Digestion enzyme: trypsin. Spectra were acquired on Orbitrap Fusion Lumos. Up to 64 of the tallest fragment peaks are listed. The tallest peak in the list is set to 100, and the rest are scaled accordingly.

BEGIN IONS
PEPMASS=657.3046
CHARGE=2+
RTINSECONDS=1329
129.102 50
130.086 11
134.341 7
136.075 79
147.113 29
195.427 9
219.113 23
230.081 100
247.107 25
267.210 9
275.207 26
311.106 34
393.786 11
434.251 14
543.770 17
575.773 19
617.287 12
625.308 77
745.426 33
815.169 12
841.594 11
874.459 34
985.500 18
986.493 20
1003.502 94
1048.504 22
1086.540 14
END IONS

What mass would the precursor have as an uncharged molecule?
Multiplying (m/z − 1.00728) by 2 gives a neutral mass of 1312.595 Da.

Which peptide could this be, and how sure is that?
YM(ox)EENDQLKK
ID confidence: 99%
Close rivals: none close

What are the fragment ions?
129.102	y1-H2O
130.086	y1-NH3
136.075	Imm-Y
147.113	y1
247.107	b2-CH4SO
275.207	y2
311.106	b2
543.770	y9-CH4SO 2+
575.773	y9 2+
625.308	p-CH4SO 2+
745.426	y6
874.459	y7
985.500	y8-H2O
1003.502	y8
1086.540	y9-CH4SO

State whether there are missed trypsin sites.
missed=1; after K9.

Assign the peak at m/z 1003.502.
The annotation at m/z 1003.502 is y8, which stands for the last 8 residues (EENDQLKK), charge 1+.